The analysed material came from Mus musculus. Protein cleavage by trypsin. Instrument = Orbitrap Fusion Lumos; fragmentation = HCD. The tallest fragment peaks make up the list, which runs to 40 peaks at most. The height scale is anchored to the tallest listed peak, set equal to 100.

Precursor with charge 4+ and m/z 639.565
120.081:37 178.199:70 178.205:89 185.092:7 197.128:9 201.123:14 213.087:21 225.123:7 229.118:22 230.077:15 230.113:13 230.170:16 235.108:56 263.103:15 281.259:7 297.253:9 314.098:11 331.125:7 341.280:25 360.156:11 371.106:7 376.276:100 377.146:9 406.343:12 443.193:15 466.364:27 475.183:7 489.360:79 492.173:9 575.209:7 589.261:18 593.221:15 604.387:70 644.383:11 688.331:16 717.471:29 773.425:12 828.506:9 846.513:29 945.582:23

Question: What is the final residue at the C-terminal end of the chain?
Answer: That is lysine (K).

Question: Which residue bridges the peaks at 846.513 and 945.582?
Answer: Subtraction gives 99.069, which matches the residue mass of valine (V) (99.068).

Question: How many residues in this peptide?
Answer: 20 residues in total.

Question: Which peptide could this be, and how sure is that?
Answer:
1) DFNDTSQDPDFTQVVELDLK[TMT6plex] [almost certain]

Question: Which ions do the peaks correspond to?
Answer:
  376.276 y1
  489.360 y2
  604.387 y3
  717.471 y4
  846.513 y5
  945.582 y6
  263.103 b2
  377.146 b3
  492.173 b4
  593.221 b5
  828.506 y5-H2O
  575.209 b5-H2O
  235.108 a2
  185.092 int. DP-CO
  201.123 int. VE-CO
  213.087 int. DP
  229.118 int. VE
  230.077 int. ND
  230.113 int. TQ
  331.125 int. NDT
  360.156 int. PDF
  475.183 int. DPDF
  589.261 int. PDFTQ
  688.331 int. PDFTQV
  120.081 imm. F
  230.170 whole tag

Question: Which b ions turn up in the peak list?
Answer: b2, b3, b4 and b5.

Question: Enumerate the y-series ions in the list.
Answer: y1, y2, y3, y4, y5 and y6.

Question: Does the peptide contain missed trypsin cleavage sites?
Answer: No.